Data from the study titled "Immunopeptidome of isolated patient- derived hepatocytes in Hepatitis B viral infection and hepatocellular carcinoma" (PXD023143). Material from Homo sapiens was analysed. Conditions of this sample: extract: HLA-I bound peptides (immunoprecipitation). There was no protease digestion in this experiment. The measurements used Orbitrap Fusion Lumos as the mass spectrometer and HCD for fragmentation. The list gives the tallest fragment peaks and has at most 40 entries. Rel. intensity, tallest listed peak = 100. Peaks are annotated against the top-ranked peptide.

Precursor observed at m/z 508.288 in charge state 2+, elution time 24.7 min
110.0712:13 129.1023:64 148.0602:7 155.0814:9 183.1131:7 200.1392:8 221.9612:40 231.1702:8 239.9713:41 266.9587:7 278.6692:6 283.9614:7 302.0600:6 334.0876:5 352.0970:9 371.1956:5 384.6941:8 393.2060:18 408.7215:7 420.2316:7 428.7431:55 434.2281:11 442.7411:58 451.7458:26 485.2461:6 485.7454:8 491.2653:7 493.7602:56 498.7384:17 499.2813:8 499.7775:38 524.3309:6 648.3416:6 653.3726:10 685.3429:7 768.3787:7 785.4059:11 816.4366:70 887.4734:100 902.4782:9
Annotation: 231.1702 y2 +VL, 524.3309 y4 +RH, 653.3726 y5 +E, 816.4366 y6 +Y, 408.7215 y6(2+), 887.4734 y7 +A, 200.1392 b2 +KA, 648.3416 b5 +YER, 785.4059 b6 +H, 393.2060 b6(2+), 442.7411 b7(2+) +V, 183.1131 b2-NH3, 768.3787 b6-NH3, 384.6941 b6-NH3(2+), 434.2281 b7-NH3(2+), 499.2813 parent-H2O(2+), 499.7775 parent-NH3(2+), 110.0712 immonium H
Suggested sequence: KAYERHVL
P(correct): 99%
Modified residues: none | Formula: C46H74N14O12 | Cleavages seen: 7 of 7 | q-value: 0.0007 | Source protein: Fatty acid hydroxylase domain-containing protein 2 (FAXDC2, Q96IV6) | Protein's organism: Homo sapiens | Precursor neutral mass: 1014.561 Da | Stretches of unproven order: none